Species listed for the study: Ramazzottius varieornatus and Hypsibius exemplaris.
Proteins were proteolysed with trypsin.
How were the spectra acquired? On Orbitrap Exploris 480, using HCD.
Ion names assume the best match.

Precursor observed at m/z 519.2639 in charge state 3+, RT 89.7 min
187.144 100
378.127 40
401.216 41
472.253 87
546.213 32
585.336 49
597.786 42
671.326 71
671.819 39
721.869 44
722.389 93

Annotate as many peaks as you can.
mz,ion
401.216,y3 +PER
472.253,y4 +A
585.336,y5 +I
722.389,y6 +H
597.786,y10++
671.326,y11++ +F
187.144,a2
378.127,int FDD

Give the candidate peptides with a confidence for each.
LTFDDLEHIAPER (confidence 0.99)

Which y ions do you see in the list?
y3, y4, y5, y6, y10 and y11.

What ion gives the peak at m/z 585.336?
Ion y5 is the peak at m/z 585.336: the last 5 residues (IAPER), charge 1+.

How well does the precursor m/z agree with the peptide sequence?
The expected m/z is 519.2632, making the error +1.3 ppm.

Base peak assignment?
m/z 187.144 represents a2, namely the first 2 residues (LT), charge 1+, minus CO.